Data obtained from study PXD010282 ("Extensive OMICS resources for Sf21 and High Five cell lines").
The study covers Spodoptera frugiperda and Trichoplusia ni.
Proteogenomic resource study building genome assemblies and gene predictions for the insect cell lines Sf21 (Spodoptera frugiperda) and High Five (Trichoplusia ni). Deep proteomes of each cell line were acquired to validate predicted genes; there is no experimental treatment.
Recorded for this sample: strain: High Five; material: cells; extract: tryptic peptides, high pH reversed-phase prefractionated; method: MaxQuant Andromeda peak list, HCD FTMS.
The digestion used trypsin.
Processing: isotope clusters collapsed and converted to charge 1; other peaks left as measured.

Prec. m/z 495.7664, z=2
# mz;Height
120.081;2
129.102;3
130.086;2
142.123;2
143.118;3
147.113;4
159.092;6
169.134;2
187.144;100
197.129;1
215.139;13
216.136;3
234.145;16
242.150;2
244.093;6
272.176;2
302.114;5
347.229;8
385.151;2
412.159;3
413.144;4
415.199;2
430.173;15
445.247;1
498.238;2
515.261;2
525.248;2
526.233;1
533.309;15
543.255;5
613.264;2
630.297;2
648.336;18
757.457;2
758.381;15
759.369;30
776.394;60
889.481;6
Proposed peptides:
#1 TLQDWISK | 99%
Molecular formula: C45H71N11O14; Calculated mass: 989.5182 Da; Precursor error: +0.1 ppm; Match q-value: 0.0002; Species: Trichoplusia ni; Observed mass: 989.518 Da
Matched peaks:
129.10 → y1-H2O
130.09 → y1-NH3
147.11 → y1
159.09 → immonium W
187.14 → a2
197.13 → b2-H2O
215.14 → b2
216.14 → y2-H2O
234.15 → y2
242.15 → internal-LQ
244.09 → internal-QD
302.11 → internal-DW
347.23 → y3
415.20 → internal-DWI
430.17 → internal-QDW
445.25 → y7^2+
533.31 → y4
543.26 → internal-LQDW
648.34 → y5
758.38 → y6-H2O
759.37 → y6-NH3
776.39 → y6
889.48 → y7